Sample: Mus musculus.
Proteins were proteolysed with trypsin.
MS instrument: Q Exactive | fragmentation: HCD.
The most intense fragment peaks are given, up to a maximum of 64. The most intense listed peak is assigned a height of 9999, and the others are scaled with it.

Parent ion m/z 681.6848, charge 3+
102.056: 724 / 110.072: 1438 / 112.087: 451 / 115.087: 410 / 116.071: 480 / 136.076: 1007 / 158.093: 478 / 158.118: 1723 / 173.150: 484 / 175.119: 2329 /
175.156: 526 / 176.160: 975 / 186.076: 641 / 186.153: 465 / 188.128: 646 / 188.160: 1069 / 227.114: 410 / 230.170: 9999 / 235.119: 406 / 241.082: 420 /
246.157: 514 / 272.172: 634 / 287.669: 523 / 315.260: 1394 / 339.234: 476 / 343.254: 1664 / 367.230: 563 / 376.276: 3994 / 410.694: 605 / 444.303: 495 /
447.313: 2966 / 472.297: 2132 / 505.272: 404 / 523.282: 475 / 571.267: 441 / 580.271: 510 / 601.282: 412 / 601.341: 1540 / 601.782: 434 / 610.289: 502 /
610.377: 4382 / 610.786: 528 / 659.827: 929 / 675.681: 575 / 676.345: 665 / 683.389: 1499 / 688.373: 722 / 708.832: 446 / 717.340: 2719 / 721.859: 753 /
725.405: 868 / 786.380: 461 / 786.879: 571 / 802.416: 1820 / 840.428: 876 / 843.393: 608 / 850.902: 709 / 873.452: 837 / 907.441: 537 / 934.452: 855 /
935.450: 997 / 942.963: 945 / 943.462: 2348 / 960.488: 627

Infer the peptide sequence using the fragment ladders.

From precursor m/z 681.6848 and charge 3+, the neutral mass comes to 2042.033 Da.

Stepping through the y ions from the C-terminus, beginning from water plus a proton (19.018):
y1 376.276: +357.258 = K(+229.16)
y2 447.313: +71.037 = A
y3 610.377: +163.064 = Y
y4 725.405: +115.028 = D
y5 840.428: +115.023 = D
Remainder from the last y ion to MH+: 1202.61 = a stretch that the mass alone does not identify

b ions, from the N-terminus, starting at a proton (1.007):
b1 343.254: +342.247 = L/I with the terminal +229.16
b2 472.297: +129.043 = E
b3 601.341: +129.044 = E
b4 688.373: +87.032 = S
b5 802.416: +114.043 = N
b6 873.452: +71.036 = A
b7 960.488: +87.036 = S

Joining the ladders at b 960.488 and y 840.428: 243.13 = maybe R + S; order not shown

These steps get as far as [TMT6plex]-LEESNAS[243.13 Da]DDYAK[TMT6plex], leaving the gaps open. L stands for leucine or isoleucine, which have the same mass.

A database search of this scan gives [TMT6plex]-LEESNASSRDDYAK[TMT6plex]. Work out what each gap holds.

Gap 243.13 -> SR (243.133)
Peptide mass: 2042.032 Da (calculated).

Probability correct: 0.99
What each peak is: [(102.056, "immonium E"), (112.087, "immonium R-NH3"), (136.076, "immonium Y"), (230.170, "cleaved tag"), (315.260, "a1+"), (343.254, "b1+"), (376.276, "y1+"), (444.303, "a2+"), (447.313, "y2+"), (472.297, "b2+"), (601.341, "b3+"), (610.377, "y3+"), (659.827, "b10++"), (675.681, "p-H2O+++"), (688.373, "b4+"), (708.832, "b11-NH3++"), (717.340, "b11++"), (721.859, "y11++"), (725.405, "y4+"), (786.380, "y12++"), (786.879, "y12++ 13C"), (802.416, "b5+"), (840.428, "y5+"), (850.902, "y13++"), (873.452, "b6+"), (943.462, "b7-NH3+"), (960.488, "b7+")]